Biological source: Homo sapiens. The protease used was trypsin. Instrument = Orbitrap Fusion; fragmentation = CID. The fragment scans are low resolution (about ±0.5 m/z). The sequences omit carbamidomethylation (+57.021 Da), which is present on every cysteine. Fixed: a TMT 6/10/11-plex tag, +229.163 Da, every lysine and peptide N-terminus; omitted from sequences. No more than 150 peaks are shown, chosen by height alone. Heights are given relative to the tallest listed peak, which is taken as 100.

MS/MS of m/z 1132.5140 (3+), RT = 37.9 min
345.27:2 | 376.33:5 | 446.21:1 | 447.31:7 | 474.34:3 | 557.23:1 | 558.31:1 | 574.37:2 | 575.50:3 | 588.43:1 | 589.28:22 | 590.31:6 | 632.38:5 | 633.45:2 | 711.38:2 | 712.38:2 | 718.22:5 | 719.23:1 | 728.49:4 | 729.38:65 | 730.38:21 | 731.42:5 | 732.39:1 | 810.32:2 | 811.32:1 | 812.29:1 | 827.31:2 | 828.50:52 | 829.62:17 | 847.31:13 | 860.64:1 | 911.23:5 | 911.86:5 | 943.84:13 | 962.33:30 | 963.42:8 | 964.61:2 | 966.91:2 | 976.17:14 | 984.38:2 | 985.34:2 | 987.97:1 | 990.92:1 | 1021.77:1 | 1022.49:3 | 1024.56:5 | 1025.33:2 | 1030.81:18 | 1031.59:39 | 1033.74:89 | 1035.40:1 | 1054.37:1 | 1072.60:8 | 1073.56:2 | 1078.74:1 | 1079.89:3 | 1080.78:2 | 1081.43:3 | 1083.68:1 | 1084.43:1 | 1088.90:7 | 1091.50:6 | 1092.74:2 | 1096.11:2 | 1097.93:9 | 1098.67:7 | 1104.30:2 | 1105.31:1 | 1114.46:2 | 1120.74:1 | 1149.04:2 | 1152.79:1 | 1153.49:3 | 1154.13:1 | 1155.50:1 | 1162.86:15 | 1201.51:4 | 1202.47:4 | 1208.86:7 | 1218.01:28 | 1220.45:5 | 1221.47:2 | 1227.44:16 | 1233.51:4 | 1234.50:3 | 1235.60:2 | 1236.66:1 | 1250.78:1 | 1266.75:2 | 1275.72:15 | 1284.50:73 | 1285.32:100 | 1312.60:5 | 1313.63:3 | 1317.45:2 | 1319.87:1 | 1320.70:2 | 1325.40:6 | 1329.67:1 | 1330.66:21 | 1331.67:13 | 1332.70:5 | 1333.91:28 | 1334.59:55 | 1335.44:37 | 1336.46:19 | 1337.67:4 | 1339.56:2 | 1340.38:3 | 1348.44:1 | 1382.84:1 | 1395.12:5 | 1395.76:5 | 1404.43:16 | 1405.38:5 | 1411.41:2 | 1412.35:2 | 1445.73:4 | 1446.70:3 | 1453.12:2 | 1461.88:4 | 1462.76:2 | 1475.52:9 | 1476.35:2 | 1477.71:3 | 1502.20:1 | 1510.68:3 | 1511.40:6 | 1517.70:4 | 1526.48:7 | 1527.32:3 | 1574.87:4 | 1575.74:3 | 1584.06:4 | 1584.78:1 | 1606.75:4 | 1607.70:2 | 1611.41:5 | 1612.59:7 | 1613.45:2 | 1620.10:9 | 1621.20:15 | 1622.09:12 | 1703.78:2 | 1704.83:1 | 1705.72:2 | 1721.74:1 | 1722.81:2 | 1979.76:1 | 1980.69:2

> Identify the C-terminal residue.
Lysine (K).

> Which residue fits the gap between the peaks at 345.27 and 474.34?
The gap comes to 129.07. The residue that fits is glutamate (E), residue mass 129.04.

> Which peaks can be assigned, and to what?
m/z 376.33: y1 +K
m/z 447.31: y2 +A
m/z 575.50: y3 +Q
m/z 632.38: y4 +G
m/z 729.38: y5 +P
m/z 828.50: y6 +V
m/z 1072.60: y8 +ED
m/z 1330.66: y10 +EE
m/z 1445.73: y11 +D
m/z 1574.87: y12 +E
m/z 1703.78: y13 +E
m/z 1030.81: y14++ +K
m/z 1404.43: y20++
m/z 1461.88: y21++ +D
m/z 345.27: b1 +D
m/z 474.34: b2 +E
m/z 589.28: b3 +D
m/z 718.22: b4 +E
m/z 847.31: b5 +E
m/z 962.33: b6 +D
m/z 1091.50: b7 +E
m/z 1220.45: b8 +E
m/z 976.17: b12++
m/z 1033.74: b13++ +D
m/z 1097.93: b14++ +E
m/z 1162.86: b15++ +E
m/z 1227.44: b16++ +E
m/z 1284.50: b17++ +D
m/z 1333.91: b18++ +V
m/z 1475.52: b21++ +PGQ
m/z 1510.68: b22++ +A
m/z 1312.60: y10-H2O
m/z 1317.45: b9-H2O
m/z 966.91: b12-H2O++
m/z 1218.01: b16-H2O++ or y17++
m/z 590.31: b3 M+1
m/z 633.45: y4 M+1
m/z 719.23: b4 M+1
m/z 730.38: y5 M+1
m/z 829.62: y6 M+1
m/z 963.42: b6 M+1
m/z 1073.56: y8 M+1
m/z 1221.47: b8 M+1
m/z 1331.67: y10 M+1
m/z 1446.70: y11 M+1
m/z 1575.74: y12 M+1
m/z 1704.83: y13 M+1

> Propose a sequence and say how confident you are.
DEDEEDEEDKEEDEEEDVPGQAK
ID confidence: high, 99%

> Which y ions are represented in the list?
y1, y2, y3, y4, y5, y6, y8, y10, y11, y12, y13, y14, y20 and y21.

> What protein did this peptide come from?
Calreticulin (CALR, P27797), residues 392 to 414.

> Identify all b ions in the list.
b1, b2, b3, b4, b5, b6, b7, b8, b12, b13, b14, b15, b16, b17, b18, b21 and b22.

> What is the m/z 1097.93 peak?
That's b14++ at m/z 1097.93, in other words the first 14 residues (DEDEEDEEDKEEDE), charge 2+.